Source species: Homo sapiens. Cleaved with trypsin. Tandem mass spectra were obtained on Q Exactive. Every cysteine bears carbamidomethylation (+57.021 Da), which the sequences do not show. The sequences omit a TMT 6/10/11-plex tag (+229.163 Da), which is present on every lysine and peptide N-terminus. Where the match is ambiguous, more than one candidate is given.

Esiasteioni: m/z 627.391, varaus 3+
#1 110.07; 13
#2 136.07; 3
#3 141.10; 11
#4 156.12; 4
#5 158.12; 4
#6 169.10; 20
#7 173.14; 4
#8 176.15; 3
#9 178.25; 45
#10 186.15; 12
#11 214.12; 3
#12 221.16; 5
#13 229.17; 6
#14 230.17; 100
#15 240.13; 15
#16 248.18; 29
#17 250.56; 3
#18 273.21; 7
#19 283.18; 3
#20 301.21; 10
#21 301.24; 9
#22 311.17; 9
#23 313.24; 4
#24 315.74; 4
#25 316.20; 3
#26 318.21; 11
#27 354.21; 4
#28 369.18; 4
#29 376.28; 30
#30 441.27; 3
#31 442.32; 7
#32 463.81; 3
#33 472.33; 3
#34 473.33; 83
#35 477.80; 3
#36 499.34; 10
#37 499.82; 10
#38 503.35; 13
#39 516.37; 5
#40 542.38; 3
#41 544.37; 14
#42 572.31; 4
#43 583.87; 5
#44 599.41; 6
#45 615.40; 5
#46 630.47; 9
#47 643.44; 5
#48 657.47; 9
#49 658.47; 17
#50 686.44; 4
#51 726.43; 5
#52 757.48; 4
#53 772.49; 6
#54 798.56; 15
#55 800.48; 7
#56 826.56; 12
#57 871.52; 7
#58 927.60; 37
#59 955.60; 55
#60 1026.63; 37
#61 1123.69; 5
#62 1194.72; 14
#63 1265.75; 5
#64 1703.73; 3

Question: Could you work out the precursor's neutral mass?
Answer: The calculation (m/z − 1.00728) × 3 returns 1879.151 Da.

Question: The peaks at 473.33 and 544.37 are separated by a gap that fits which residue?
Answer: The gap comes to 71.04. The residue that fits is alanine (A), residue mass 71.04.

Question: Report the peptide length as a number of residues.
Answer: 13 residues.

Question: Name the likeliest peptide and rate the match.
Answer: {"AKPAEAPAAAAPK": "confident"}

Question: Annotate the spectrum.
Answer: 376.28 -> y1, 473.33 -> y2, 544.37 -> y3, 615.40 -> y4, 686.44 -> y5, 757.48 -> y6, 301.21 -> b1, 658.47 -> b2, 826.56 -> b4, 955.60 -> b5, 1026.63 -> b6, 1123.69 -> b7, 1194.72 -> b8, 1265.75 -> b9, 273.21 -> a1, 630.47 -> a2, 798.56 -> a4, 927.60 -> a5, 214.12 -> int(AAA), 240.13 -> int(APA), 311.17 -> int(APAA), 369.18 -> int(PAEA), 230.17 -> tag ion

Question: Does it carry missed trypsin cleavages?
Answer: No missed cleavages.

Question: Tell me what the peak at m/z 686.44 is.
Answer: m/z 686.44 = y5; the last 5 residues (AAAPK), charge 1+.

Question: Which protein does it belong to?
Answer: Dihydrolipoyllysine-residue succinyltransferase component of 2-oxoglutarate dehydrogenase complex, mitochondrial (DLST, P36957), residues 153 to 165.

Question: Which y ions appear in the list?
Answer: y1, y2, y3, y4, y5 and y6.